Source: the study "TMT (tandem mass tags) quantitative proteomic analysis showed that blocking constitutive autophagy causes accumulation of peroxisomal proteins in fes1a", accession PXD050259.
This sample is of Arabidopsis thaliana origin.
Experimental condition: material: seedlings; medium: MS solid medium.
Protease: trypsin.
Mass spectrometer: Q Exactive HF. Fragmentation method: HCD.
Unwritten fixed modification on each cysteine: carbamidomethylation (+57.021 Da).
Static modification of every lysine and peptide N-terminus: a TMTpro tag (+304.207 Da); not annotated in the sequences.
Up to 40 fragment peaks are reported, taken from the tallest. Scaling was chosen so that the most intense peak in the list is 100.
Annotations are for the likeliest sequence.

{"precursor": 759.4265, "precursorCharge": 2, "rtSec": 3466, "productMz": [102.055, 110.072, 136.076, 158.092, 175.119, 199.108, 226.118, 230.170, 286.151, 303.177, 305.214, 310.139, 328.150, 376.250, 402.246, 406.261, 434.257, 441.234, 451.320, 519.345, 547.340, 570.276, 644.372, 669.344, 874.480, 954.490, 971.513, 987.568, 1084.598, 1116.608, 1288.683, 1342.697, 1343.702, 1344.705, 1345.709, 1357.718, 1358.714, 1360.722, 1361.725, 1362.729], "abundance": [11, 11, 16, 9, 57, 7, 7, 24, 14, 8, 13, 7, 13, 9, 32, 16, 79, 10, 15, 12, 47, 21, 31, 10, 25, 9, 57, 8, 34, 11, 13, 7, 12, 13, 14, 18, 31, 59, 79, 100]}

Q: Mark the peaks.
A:
* 102.055 = Imm-E
* 158.092 = y1-NH3
* 175.119 = y1
* 199.108 = PT internal
* 286.151 = y2-NH3
* 303.177 = y2
* 305.214 = whole tag
* 310.139 = PTE-H2O internal
* 328.150 = PTE internal
* 402.246 = y3
* 406.261 = a1
* 434.257 = b1
* 441.234 = IPTE internal
* 519.345 = a2
* 547.340 = b2
* 570.276 = PTELE internal
* 644.372 = y5
* 669.344 = PTELEV internal
* 874.480 = b5
* 954.490 = y8-NH3
* 971.513 = y8
* 987.568 = b6
* 1084.598 = y9
* 1116.608 = b7

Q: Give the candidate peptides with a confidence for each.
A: EIPTELEVQR
Confidence in the match: 0.99

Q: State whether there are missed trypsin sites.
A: Zero missed sites.

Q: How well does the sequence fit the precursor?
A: Calculated m/z: 759.4284; error: -2.4 ppm.

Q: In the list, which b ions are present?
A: b1, b2, b5, b6 and b7.

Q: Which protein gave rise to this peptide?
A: F-box protein (DUF295) (ATFDB2, Q9SXC7), residues 207 to 216; number of other genes with the same peptide: 8.